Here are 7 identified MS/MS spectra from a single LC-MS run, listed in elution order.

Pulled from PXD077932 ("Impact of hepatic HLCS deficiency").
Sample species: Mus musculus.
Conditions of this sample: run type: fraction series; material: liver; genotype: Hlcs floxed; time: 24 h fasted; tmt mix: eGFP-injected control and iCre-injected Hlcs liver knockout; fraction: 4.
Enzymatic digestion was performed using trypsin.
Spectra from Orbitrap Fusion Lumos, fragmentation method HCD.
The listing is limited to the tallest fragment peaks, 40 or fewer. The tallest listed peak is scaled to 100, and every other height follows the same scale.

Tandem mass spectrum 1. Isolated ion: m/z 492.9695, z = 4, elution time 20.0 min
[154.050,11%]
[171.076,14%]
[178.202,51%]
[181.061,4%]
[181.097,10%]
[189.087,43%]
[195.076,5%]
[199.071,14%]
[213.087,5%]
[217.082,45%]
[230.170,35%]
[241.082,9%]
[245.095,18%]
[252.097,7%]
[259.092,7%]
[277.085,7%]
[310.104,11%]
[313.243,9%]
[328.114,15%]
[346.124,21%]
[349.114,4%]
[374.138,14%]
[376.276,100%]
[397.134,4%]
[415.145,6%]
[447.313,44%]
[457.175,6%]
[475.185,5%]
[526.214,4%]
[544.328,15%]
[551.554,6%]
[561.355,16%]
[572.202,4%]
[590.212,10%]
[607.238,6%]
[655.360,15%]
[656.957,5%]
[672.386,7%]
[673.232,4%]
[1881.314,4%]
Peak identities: 189.09 is a2+, 199.07 is b2-H2O+, 217.08 is b2+, 230.17 is cleaved tag, 241.08 is internal-EE-H2O, 245.10 is internal-PM[Oxidation], 259.09 is internal-EE, 277.09 is internal-M[Oxidation]E, 328.11 is b3-H2O+, 346.12 is b3+, 374.14 is internal-EPM[Oxidation], 376.28 is y1+, 415.15 is b4-H2O+, 447.31 is y2+, 475.19 is internal-PM[Oxidation]ET, 544.33 is y3-NH3+, 561.36 is y3+, 590.21 is internal-PM[Oxidation]ETD, 656.96 is parent+++, 672.39 is y4-NH3+, 673.23 is b6-H2O+
Peptide call: SEESEEPM[Oxidation]ETDQNAK[TMT6plex] (fairly confident)
Elemental formula: C75[13C]4H126N19[15N]O36S; Precursor mass error: +1.0 ppm; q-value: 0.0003; Neutral mass: 1967.849 Da

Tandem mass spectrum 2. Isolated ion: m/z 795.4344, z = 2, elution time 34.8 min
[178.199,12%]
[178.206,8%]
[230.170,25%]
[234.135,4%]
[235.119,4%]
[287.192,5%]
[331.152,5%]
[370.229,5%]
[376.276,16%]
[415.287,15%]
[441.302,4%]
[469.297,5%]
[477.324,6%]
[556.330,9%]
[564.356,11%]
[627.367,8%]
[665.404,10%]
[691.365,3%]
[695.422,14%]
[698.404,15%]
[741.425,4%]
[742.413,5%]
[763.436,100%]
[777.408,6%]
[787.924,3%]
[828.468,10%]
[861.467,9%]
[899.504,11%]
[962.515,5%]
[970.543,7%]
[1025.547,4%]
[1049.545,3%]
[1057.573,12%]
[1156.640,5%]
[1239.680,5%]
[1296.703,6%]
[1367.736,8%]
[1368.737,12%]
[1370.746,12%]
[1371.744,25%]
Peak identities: 230.17 is cleaved tag, 287.19 is b1+, 370.23 is b2-CH4SO+, 376.28 is y1+, 469.30 is b3-CH4SO+, 477.32 is y2+, 556.33 is b4-CH4SO+, 564.36 is y3+, 627.37 is b5-CH4SO+, 665.40 is y4+, 691.37 is b5+, 698.40 is b6-CH4SO+, 763.44 is parent-CH4SO++, 828.47 is y5+, 861.47 is b7-CH4SO+, 899.50 is y6+, 962.52 is b8-CH4SO+, 970.54 is y7+, 1049.55 is b9-CH4SO+, 1057.57 is y8+, 1156.64 is y9+, 1239.68 is y10-CH4SO+
Peptide call: [TMT6plex]-GM[Oxidation]VSAAYTSTK[TMT6plex] (confident)
Elemental formula: C63[13C]8H118N14[15N]2O22S; Precursor mass error: +0.4 ppm; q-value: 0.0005; Neutral mass: 1588.854 Da

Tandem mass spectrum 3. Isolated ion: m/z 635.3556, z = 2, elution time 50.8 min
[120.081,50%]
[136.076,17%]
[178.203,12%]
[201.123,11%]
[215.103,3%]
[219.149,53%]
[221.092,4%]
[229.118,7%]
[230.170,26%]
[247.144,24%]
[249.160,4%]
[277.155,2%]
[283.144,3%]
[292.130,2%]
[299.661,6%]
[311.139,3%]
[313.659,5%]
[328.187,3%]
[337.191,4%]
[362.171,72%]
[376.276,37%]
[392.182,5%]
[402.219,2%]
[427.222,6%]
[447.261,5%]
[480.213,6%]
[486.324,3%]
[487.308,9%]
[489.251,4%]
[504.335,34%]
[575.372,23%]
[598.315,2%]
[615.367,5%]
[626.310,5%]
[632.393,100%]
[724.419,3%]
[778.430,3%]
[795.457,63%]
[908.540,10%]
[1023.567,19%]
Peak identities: 120.08 is Imm-F, 136.08 is Imm-Y, 201.12 is internal-DL-CO, 215.10 is internal-VD, 219.15 is a2+, 221.09 is internal-YG, 229.12 is internal-DL, 230.17 is cleaved tag, 247.14 is b2+, 249.16 is internal-LY-CO, 277.16 is internal-LY, 292.13 is internal-YGA, 328.19 is internal-VDL, 362.17 is b3+, 376.28 is y1+, 392.18 is internal-DLY, 486.32 is y2-H2O+, 487.31 is y2-NH3+, 504.34 is y2+, 575.37 is y3+, 615.37 is y4-NH3+, 632.39 is y4+, 778.43 is y5-NH3+, 795.46 is y5+, 908.54 is y6+, 1023.57 is y7+
Peptide call: FVDLYGAQK[TMT6plex] (confident)
Elemental formula: C57[13C]4H93N12[15N]O16; Precursor mass error: -0.1 ppm; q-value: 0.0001; Neutral mass: 1268.697 Da

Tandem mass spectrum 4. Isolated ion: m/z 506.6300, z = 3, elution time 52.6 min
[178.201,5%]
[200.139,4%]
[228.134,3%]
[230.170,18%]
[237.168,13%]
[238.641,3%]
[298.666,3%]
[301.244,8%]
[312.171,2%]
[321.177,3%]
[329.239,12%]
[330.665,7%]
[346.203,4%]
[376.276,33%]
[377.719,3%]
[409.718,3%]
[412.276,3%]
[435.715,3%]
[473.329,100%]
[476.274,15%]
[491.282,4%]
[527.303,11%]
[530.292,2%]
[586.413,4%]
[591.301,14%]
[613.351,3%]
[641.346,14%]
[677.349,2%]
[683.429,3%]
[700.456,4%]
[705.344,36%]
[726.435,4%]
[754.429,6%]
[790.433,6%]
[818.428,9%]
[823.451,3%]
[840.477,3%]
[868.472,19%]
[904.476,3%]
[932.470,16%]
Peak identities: 200.14 is internal-NL-CO, 228.13 is internal-NL, 230.17 is cleaved tag, 237.17 is y2++, 301.24 is a1+, 329.24 is b1+, 376.28 is y1+, 412.28 is b2-CH4SO+, 473.33 is y2+, 476.27 is b2+, 527.30 is b3-CH4SO+, 586.41 is y3+, 591.30 is b3+, 641.35 is b4-CH4SO+, 677.35 is a4+, 683.43 is y4-NH3+, 700.46 is y4+, 705.34 is b4+, 754.43 is b5-CH4SO+, 790.43 is a5+, 818.43 is b5+, 868.47 is b6-CH4SO+, 904.48 is a6+, 932.47 is b6+
Peptide call: [TMT6plex]-VM[Oxidation]DNLNLPK[TMT6plex] (confident)
Elemental formula: C61[13C]8H118N14[15N]2O19S; Precursor mass error: -0.5 ppm; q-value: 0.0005; Neutral mass: 1516.868 Da

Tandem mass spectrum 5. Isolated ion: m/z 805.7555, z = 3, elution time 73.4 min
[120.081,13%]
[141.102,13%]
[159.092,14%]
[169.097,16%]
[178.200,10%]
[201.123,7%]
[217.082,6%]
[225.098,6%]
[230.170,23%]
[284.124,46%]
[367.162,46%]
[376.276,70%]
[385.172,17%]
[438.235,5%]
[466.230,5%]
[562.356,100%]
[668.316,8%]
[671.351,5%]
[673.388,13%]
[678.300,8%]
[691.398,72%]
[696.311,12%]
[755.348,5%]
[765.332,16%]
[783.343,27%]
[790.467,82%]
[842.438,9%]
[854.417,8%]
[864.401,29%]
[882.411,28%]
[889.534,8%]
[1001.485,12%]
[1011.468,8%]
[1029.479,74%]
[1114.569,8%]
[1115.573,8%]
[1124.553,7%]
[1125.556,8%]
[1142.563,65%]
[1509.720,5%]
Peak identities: 120.08 is Imm-F, 141.10 is internal-PA-CO, 159.09 is Imm-W, 169.10 is internal-PA, 201.12 is internal-TV, 217.08 is internal-DT, 225.10 is internal-SH, 230.17 is cleaved tag, 284.12 is internal-PAD, 376.28 is y1+, 385.17 is internal-PADT, 562.36 is y2+, 668.32 is a6+, 673.39 is y3-H2O+, 678.30 is b6-H2O+, 691.40 is y3+, 696.31 is b6+, 755.35 is a7+, 765.33 is b7-H2O+, 783.34 is b7+, 790.47 is y4+, 854.42 is a8+, 864.40 is b8-H2O+, 882.41 is b8+, 889.53 is y5+, 1001.49 is a9+, 1011.47 is b9-H2O+, 1029.48 is b9+, 1114.57 is a10+, 1115.57 is a10+ M+1, 1124.55 is b10-H2O+, 1125.56 is b10-H2O+ M+1, 1142.56 is b10+
Peptide call: DGLWSHSVFLPADTVVEWK[TMT6plex] (confident)
Elemental formula: C111[13C]4H168N25[15N]O31; Precursor mass error: -1.1 ppm; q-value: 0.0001; Neutral mass: 2414.245 Da

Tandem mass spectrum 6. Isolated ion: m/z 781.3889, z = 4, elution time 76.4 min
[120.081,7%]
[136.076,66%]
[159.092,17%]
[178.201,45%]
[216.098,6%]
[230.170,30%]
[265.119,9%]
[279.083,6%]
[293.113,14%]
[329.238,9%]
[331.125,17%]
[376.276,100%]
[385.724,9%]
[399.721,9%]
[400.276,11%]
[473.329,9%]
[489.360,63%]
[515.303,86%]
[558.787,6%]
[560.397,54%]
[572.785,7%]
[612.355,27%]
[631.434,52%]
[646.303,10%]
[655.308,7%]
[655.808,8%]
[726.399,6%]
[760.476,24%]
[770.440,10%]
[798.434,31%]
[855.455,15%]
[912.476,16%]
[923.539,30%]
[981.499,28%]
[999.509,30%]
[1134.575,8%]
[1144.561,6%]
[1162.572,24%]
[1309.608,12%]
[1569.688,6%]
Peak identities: 136.08 is Imm-Y, 159.09 is Imm-W, 216.10 is internal-TN, 230.17 is cleaved tag, 265.12 is internal-YE-CO, 279.08 is internal-M[Oxidation]M, 293.11 is internal-YE, 329.24 is b1+, 331.13 is internal-TND, 376.28 is y1+, 400.28 is b2+, 489.36 is y2+, 515.30 is b3+, 560.40 is y3+, 612.36 is b4+, 631.43 is y4+, 760.48 is y5+, 770.44 is a5+, 798.43 is b5+, 855.46 is b6+, 912.48 is b7+, 923.54 is y6+, 981.50 is b8-H2O+, 999.51 is b8+, 1134.58 is a9+, 1144.56 is b9-H2O+, 1162.57 is b9+, 1309.61 is b10+, 1569.69 is b12+
Peptide call: [TMT6plex]-VADPWGGSYM[Oxidation]MESLTNDVYEAALK[TMT6plex] as its M+1 isotope (confident)
Elemental formula: C133[13C]8H215N29[15N]2O44S2; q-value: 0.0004; Neutral mass: 3121.526 Da (M+1 peak)

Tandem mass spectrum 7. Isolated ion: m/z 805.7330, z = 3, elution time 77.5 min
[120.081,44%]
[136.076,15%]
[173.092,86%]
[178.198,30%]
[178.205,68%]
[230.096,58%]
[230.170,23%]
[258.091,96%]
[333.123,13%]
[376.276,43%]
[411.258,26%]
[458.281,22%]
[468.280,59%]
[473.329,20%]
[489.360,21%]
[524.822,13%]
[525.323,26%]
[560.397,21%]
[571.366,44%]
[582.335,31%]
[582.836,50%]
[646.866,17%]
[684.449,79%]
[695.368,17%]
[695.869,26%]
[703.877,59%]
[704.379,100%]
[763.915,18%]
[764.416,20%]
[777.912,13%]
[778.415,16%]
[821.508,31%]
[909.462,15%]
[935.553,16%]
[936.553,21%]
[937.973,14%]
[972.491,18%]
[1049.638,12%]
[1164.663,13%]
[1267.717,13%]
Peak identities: 120.08 is Imm-F, 173.09 is y2+, 230.10 is internal-PC[Carbamidomethyl]-CO, 230.17 is cleaved tag, 258.09 is internal-PC[Carbamidomethyl], 333.12 is y3+, 411.26 is b5++, 458.28 is b2+, 468.28 is b6++, 524.82 is b7++, 571.37 is b3+, 582.34 is b8++, 684.45 is b4+, 695.37 is b10-NH3++, 695.87 is b10-NH3++ M+1, 703.88 is b10++, 704.38 is b10++ M+1, 821.51 is b5+, 935.55 is b6+
Peptide call: [TMT6plex]-VELLHNIDQDFFDGLPC[Carbamidomethyl]PG (confident)
Elemental formula: C106[13C]4H164N25[15N]O33S; Precursor mass error: -0.3 ppm; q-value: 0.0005; Neutral mass: 2414.177 Da